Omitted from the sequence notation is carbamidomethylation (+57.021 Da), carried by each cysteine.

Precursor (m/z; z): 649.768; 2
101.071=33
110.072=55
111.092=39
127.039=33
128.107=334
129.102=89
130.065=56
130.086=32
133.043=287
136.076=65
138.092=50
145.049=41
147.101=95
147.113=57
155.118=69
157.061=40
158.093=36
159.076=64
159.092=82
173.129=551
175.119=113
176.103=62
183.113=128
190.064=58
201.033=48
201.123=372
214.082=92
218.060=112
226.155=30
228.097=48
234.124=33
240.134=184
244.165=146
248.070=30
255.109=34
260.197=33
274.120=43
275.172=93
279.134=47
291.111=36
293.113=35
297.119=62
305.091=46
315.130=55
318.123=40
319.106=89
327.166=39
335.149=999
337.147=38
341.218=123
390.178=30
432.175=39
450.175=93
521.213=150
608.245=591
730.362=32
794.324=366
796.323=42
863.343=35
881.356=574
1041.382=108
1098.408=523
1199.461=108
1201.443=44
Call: VTGCSWSADCR
Probability: 0.99
Alternative assignments: n/a
Formula: C51H79N17O19S2
Calculated monoisotopic mass: 1297.5180 Da
Intensity explained: 72%
Bonds covered: 10 of 10
From protein: Ion transport domain-containing protein (CHLRE_10g434600v5, A0A2K3DA34)
Position in protein: 951-961
Observed mass: 1297.521 Da
Order not shown by the fragments: none
Annotation: 175.12 [y1], 335.15 [y2], 450.18 [y3], 521.21 [y4], 608.25 [y5], 794.32 [y6], 881.36 [y7], 1041.38 [y8], 1098.41 [y9], 1199.46 [y10], 201.12 [b2], 158.09 [y1-17], 318.12 [y2-17], 863.34 [y7-18], 432.18 [y7-18^2+], 183.11 [b2-18], 240.13 [b3-18], 173.13 [a2], 159.08 [int. TG], 190.06 [int. GC-28], 218.06 [int. GC], 248.07 [int. CS], 274.12 [int. SW], 305.09 [int. GCS], 319.11 [int. TGC], 133.04 [Imm-C(cam)], 159.09 [Imm-W]

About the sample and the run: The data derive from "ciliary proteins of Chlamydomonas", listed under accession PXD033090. Sample species: Chlamydomonas reinhardtii. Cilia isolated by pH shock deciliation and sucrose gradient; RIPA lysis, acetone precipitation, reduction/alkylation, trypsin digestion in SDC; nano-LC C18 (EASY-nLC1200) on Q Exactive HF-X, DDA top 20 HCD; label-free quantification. Protease used: trypsin. The technique used to fragment the peptides was HCD.